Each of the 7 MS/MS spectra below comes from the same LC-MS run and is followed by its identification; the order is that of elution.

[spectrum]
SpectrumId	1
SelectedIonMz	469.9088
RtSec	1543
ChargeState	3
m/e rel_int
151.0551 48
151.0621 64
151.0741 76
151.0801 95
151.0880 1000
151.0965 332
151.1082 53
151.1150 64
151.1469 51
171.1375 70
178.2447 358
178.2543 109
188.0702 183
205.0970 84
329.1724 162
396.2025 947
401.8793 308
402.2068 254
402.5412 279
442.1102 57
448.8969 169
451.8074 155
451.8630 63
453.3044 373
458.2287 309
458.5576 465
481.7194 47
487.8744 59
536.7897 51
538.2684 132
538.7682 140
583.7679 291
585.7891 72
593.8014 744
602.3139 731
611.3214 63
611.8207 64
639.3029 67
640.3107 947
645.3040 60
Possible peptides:
1) KIRNQYREDW - fairly high, 90%
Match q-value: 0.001
Protein: DNA topoisomerase 1 (TOP1, P11387)
Location: 456-465
Fragment assignments:
y1	205.10
y8²⁺	583.77
b9-NH3²⁺	593.80
b9²⁺	602.31
y9²⁺	640.31

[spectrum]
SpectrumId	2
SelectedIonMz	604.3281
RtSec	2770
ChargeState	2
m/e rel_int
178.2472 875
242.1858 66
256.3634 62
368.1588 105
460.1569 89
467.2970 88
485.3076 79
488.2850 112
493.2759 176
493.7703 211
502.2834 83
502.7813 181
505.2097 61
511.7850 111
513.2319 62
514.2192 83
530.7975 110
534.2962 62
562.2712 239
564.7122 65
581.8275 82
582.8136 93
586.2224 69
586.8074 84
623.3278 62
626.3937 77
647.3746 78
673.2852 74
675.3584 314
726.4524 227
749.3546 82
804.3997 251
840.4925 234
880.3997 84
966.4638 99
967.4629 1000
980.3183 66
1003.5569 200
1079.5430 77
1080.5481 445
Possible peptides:
1) KIKDQLNYW - high, 99%
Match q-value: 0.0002
Protein: [F-actin]-monooxygenase MICAL1 (MICAL1, Q8TDZ2)
Location: 50-58
Fragment assignments:
b2	242.19
y2	368.16
b4-H2O	467.30
b4	485.31
b8-H2O²⁺	493.28
b8-NH3²⁺	493.77
b8²⁺	502.28
b6	726.45
b7	840.49
y7	966.46
b8	1003.56
y8	1079.54
Probable second peptide in the scan: KIYEISNRW/2 at m/z 604.83, with y4 562.27, b5 647.37, y5 675.36, y6 804.40, y7 967.46, y8 1080.55

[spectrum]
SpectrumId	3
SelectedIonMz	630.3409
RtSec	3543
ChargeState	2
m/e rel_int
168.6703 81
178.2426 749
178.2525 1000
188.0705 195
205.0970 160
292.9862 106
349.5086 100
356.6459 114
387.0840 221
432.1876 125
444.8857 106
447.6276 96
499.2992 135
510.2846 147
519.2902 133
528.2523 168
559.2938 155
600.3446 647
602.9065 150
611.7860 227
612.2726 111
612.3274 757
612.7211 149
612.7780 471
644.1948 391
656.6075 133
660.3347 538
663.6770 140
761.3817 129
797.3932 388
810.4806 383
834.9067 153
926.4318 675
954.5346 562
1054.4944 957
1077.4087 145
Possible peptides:
1) RTIQTPIGSTW - high, 99%
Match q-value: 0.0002
Fragment assignments:
y1	205.10
y4-H2O	432.19
b4	499.30
b10-H2O²⁺	519.29
b5	600.34
y6	660.33
y7	761.38
b7	810.48
b9	954.53

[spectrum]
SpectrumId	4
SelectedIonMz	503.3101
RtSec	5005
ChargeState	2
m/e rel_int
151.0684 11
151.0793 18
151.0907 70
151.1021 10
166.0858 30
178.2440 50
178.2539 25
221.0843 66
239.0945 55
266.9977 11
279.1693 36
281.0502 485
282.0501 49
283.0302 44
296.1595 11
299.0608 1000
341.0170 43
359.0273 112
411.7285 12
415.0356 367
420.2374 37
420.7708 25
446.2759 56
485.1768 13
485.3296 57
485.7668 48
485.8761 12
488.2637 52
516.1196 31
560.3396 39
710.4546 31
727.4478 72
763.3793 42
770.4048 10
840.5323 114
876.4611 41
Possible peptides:
1) KAFVPAILF - fairly high, 90%
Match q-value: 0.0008
Protein: Regulator of nonsense transcripts 2 (UPF2, Q9HAU5)
Location: 475-483
Fragment assignments:
y1	166.09
y2	279.17
b8²⁺	420.77
b4	446.28
y5	560.34
b7	727.45
b8	840.53

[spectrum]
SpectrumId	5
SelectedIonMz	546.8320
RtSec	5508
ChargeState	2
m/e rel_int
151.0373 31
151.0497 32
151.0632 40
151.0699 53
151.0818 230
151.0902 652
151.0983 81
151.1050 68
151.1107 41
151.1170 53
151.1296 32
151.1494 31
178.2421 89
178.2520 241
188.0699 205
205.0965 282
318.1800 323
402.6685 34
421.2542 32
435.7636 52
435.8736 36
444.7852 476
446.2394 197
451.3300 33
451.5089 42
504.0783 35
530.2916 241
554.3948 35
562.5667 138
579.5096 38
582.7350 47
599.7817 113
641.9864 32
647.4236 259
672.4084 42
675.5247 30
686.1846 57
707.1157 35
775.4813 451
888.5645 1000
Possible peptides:
1) HAVILLQLW - high, 99%
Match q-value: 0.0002
Protein: Dol-P-Man:Man(5)GlcNAc(2)-PP-Dol alpha-1,3-mannosyltransferase (ALG3, Q92685)
Location: 413-421
Fragment assignments:
y1	205.10
y2	318.18
b4	421.25
b8²⁺	444.79
y3	446.24
b6	647.42
y5	672.41
b7	775.48
b8	888.56

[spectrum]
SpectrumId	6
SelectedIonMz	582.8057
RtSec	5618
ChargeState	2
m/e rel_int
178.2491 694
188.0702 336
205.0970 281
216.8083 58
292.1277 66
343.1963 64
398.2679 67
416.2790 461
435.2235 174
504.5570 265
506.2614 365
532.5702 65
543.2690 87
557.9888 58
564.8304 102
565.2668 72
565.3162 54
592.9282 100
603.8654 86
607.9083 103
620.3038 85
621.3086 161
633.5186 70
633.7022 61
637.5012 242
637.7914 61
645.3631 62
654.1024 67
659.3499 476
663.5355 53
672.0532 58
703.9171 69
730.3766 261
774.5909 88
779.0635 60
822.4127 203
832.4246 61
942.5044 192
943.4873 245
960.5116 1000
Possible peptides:
1) GTALYNNLLW - fairly high, 90%
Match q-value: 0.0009
Protein: SRR1-like protein (SRRD, Q9UH36)
Location: 222-231
Fragment assignments:
y1	205.10
b4	343.20
b5	506.26
b6	620.30
y5	659.35
y6	822.41
b9-H2O	942.50
b9-NH3	943.49
b9	960.51

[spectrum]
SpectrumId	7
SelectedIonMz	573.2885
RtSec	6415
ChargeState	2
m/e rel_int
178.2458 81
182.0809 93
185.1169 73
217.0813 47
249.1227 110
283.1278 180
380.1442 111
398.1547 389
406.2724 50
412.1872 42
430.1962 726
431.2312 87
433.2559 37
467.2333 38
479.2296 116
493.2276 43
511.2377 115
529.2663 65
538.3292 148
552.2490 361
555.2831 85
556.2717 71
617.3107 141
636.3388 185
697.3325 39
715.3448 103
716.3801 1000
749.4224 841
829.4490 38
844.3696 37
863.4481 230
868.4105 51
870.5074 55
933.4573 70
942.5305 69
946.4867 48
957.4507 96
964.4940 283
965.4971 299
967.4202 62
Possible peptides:
1) AVLM[Oxidation]WVFTY - high, 99%
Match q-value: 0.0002
Protein: Reticulon-4 (RTN4, Q9NQC3)
Location: 1122-1130
Fragment assignments:
y1	182.08
int(FT)	249.12
y2	283.13
y3-H2O	412.19
y3	430.20
b4	431.23
y4	529.27
b5	617.31
y5-H2O	697.33
y5	715.34
b6	716.38
y6-H2O	844.37
b7	863.45
b8-H2O	946.49
y7-H2O	957.45
b8	964.49
Probable second peptide in the scan: FIDFLIDTY/2 at m/z 573.79, with y3 398.15, y4 511.24, b5 636.34, b6 749.42, b8 965.50

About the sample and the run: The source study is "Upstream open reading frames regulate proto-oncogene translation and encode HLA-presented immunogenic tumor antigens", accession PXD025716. The sample was prepared from Homo sapiens. Immunopeptidome study searching for HLA class I ligands derived from upstream open reading frames (uORFs) in malignant and benign tissues to find tumor-associated antigens. This deposit holds only benign CD34-enriched hematopoietic progenitor cells from five donors, each measured in 3 to 5 technical replicate injections. Sample conditions: material: CD34-enriched hematopoietic progenitor cells from mobilized blood; clinical group: benign (no hematological malignancy); extract: HLA class I peptides (W6/32 immunoaffinity); method: nano-LC-MS/MS, Orbitrap Fusion Lumos, CID, positive. Prep note: protease digestion skipped. The spectra were recorded with CID fragmentation.